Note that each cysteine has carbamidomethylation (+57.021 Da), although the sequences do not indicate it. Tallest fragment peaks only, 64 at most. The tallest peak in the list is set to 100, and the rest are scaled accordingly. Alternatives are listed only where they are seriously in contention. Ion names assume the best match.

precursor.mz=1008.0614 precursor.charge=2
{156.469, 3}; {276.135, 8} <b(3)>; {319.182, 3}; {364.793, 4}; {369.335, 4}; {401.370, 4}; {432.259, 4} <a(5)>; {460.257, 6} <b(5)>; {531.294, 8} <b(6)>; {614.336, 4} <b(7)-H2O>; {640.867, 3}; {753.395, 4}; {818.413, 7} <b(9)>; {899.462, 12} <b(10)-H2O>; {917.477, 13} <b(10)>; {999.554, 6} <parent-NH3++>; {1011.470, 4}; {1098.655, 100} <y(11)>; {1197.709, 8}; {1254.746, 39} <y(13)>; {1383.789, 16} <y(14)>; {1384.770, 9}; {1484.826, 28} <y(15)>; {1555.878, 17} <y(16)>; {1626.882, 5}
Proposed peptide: GFALAATQ[+0.9840]GVPAILQSAISAK
Match confidence: fairly confident, 90%
Calculated monoisotopic mass: 2014.1099 Da; Precursor mass error: -0.8 ppm; Matched intensity: 84%; Bond coverage: 7 of 20; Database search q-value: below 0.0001; Protein: Low-affinity putrescine importer PlaP (plaP2, A0A0D8FT58); Position in protein: 299-319; Organism: Ferrimicrobium acidiphilum; Neutral mass: 2014.108 Da; Residues whose order the peaks leave open: G1-A3, L4-A5, P11-K21

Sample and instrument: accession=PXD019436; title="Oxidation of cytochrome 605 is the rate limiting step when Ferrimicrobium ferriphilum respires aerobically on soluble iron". Sample from Ferrimicrobium acidiphilum DSM 19497. Recorded for this sample: strain: DSM 19497; material: cells. For digestion, trypsin was used. How were the spectra acquired? On Orbitrap Fusion, using HCD.